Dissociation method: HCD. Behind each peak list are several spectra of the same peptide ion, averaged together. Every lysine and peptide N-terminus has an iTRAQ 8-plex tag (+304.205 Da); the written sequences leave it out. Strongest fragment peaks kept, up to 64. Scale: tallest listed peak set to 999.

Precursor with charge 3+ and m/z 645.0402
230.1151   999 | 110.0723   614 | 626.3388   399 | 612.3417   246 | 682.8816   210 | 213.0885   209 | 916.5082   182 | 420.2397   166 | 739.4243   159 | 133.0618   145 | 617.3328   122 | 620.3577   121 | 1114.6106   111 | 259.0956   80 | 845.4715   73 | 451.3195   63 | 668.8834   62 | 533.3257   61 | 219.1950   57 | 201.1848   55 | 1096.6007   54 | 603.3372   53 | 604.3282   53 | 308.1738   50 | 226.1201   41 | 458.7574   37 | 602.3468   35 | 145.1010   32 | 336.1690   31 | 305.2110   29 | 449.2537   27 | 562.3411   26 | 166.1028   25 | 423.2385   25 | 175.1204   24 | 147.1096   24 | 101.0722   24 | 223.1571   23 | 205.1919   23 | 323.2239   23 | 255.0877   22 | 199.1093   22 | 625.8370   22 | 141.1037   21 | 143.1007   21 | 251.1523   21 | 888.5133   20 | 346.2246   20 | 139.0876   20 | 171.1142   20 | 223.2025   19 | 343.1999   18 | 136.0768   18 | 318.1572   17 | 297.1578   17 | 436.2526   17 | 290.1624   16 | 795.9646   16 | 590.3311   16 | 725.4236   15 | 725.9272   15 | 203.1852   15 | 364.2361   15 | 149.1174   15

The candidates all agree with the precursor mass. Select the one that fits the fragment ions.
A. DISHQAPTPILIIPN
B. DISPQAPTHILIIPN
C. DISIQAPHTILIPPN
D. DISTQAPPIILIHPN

B (DISPQAPTHILIIPN).

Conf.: 0.99
Marked peaks: 101.0722 is imm. Q | 110.0723 is imm. H | 133.0618 is y1+ | 171.1142 is internal PT-CO | 199.1093 is internal PT | 213.0885 is y2-NH3+ | 223.1571 is internal HI-CO | 226.1201 is internal PQ | 230.1151 is y2+ | 251.1523 is internal HI | 297.1578 is internal PQA | 305.2110 is cleaved tag | 318.1572 is internal PTH-H2O | 336.1690 is internal PTH | 343.1999 is y3+ | 364.2361 is internal HIL | 420.2397 is b1+ | 449.2537 is internal PTHI | 533.3257 is b2+ | 562.3411 is internal PTHIL | 602.3468 is b3-H2O+ | 617.3328 is b9-H2O++ | 620.3577 is b3+ | 626.3388 is b9++ | 682.8816 is b10++ | 739.4243 is b11++ | 795.9646 is b12++ | 845.4715 is b5+ | 888.5133 is a6+ | 916.5082 is b6+ | 1096.6007 is b8-H2O+ | 1114.6106 is b8+